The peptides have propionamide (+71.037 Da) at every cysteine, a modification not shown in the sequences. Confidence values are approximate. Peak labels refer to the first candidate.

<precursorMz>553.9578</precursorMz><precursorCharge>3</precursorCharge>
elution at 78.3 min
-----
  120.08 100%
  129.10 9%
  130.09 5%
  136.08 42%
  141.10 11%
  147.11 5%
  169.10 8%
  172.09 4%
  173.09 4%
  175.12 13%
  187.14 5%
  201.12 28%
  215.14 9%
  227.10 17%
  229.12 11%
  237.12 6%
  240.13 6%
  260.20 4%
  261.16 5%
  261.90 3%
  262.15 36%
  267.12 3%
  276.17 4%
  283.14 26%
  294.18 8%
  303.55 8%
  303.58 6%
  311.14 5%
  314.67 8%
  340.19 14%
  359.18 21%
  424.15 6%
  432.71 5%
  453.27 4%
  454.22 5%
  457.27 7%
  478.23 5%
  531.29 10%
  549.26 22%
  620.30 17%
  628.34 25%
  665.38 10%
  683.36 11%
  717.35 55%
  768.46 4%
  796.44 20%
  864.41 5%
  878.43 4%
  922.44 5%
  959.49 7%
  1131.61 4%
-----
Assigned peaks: 175.12: y1+ +R | 262.15: y2+ +S | 478.23: y4+ +TD | 549.26: y5+ +A | 620.30: y6+ +A | 717.35: y7+ +P | 359.18: y7++ | 864.41: y8+ +F | 432.71: y8++ | 215.14: b2+ +LT | 457.27: b4+ +LE | 683.36: b6+ +PE | 796.44: b7+ +I | 959.49: y9-H2O+ | 187.14: a2+ | 141.10: internal PA-CO | 169.10: internal PA | 173.09: internal AT | 227.10: internal EP | 240.13: internal PAA | 261.16: internal IF | 340.19: internal LEP | 120.08: imm F
Interpretation: LTLEPEIFPAATDSR - 99%
Formula: C74H118N18O25
Theoretical neutral mass: 1658.8516 Da
Precursor mass error: +0.0 ppm
Explained intensity: 61%
Protein match: N-acyl-aliphatic-L-amino acid amidohydrolase (ACY1, F1MR63)
Taxon: Bos taurus
Precursor neutral mass: 1658.852 Da
Termini: one end was not made by the enzyme
Order not fixed by the main ion series: L1-T2, L3-E4, P5-E6, T12-D13

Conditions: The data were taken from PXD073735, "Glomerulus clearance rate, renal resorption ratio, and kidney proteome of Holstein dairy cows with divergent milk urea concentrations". Taxonomy: Bos taurus. Sample details: strain: German Holstein; material: kidney cortex and medulla; medium: total mixed ration, 15% crude protein. Proteins were cut into peptides with trypsin. Source instrument: Q Exactive HF.